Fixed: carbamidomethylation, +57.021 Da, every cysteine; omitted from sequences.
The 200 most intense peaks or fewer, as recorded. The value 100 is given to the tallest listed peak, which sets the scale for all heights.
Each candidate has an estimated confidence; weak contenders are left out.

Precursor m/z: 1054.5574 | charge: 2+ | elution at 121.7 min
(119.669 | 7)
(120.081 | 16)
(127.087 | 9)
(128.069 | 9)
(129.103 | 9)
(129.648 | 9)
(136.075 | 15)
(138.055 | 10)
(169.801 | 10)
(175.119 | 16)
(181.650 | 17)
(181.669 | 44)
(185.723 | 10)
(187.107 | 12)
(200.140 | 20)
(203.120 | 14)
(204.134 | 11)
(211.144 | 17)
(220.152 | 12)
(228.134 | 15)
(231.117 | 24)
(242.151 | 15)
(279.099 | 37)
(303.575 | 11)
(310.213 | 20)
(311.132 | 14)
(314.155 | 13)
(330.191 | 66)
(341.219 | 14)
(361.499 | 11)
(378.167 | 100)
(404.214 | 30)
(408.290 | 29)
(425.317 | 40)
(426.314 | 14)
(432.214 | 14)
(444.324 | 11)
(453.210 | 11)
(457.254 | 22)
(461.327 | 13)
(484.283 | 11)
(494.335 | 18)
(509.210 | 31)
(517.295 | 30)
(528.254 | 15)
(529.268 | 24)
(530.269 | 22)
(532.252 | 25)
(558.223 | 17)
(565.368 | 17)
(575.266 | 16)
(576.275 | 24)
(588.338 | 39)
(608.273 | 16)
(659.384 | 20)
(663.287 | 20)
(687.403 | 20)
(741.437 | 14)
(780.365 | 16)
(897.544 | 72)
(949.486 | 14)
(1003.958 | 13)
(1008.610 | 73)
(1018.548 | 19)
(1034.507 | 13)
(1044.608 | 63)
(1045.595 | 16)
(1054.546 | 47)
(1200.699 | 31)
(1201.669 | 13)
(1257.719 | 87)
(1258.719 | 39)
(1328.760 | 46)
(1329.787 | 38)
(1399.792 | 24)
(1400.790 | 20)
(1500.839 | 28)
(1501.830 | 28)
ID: YDVMVTAAGGVFPLVALAEGK [99%]
PTMs: none
Formula: C97H154N22O28S
Calculated monoisotopic mass: 2107.1024 Da
Intensity explained: 50%
Bonds covered: 15 of 20
Protein: Multicopper oxidase MmcO (mmcO, I6WZK7)
Species: Mycobacterium tuberculosis
Neutral mass: 2107.100 Da
Order taken from the database: Y1-D2, G10-V11, P13-L14, A18-E19, G20-K21
Ions assigned: 378.167 [b_3], 1257.719 [y_13], 897.544 [y_9], 1044.608 [y_10], 1328.760 [y_14], 1258.719 [y_13 13C], 588.338 [y_6], 279.099 [b_2], 1200.699 [y_12], 509.210 [b_4], 404.214 [y_4], 517.295 [y_5], 1500.839 [y_16], 1501.830 [y_16 13C], 1399.792 [y_15], 231.117 [VM internal], 687.403 [y_7], 1400.790 [y_15 13C], 310.213 [PLV internal], 494.335 [PLVAL internal], 211.144 [PL internal], 565.368 [PLVALA internal], 780.365 [b_7], 120.081 [F immonium], 608.273 [b_5], 136.075 [Y immonium], 203.120 [VM-CO internal], 187.107 [y_2-NH3], 204.134 [y_2], 129.103 [y_1-H2O]

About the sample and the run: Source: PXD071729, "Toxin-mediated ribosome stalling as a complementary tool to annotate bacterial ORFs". Taxon: Mycobacterium tuberculosis H37Rv. Digestion protease: trypsin. Instrument used: Orbitrap Eclipse.